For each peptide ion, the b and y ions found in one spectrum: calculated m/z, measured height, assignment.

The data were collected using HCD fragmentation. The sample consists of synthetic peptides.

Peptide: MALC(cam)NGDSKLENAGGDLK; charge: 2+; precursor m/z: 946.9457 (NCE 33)
(147.1128,38) (y1)
(260.1969,51) (y2)
(375.2238,9) (y3)
(432.2453,16) (y4)
(489.2667,62) (y5)
(560.3038,48) (y6)
(674.3468,77) (y7)
(803.3893,91) (y8)
(916.4734,100) (y9)

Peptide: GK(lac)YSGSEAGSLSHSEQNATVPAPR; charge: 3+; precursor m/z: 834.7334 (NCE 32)
(175.1190,42) (y1)
(211.1077,10) (b3++)
(258.1448,100) (b2)
(272.1717,10) (y2)
(421.2082,29) (b3)
(440.2616,38) (y4)
(455.2010,3) (b9++)
(508.2402,2) (b4)
(539.3300,26) (y5)
(640.3777,2) (y6)
(667.3046,7) (b13++)
(697.3445,7) (y13++)
(711.4148,2) (y7)
(825.9133,31) (y16++)
(852.3734,3) (b8)
(953.5163,8) (y9)
(969.4692,9) (y19++)
(1041.4960,57) (y21++)
(1123.0276,59) (y22++)
(1169.5909,3) (y11)
(1393.6819,2) (y13)
(1721.8566,10) (y17)

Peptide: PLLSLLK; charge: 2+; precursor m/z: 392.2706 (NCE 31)
(147.1128,43) (y1)
(211.1441,62) (b2)
(260.1969,19) (y2)
(287.2021,1) (y5++)
(324.2282,27) (b3)
(343.7442,1) (y6++)
(373.2809,1) (y3)
(411.2602,6) (b4)
(460.3130,36) (y4)
(524.3442,8) (b5)
(573.3970,100) (y5)
(637.4283,1) (b6)
(686.4811,79) (y6)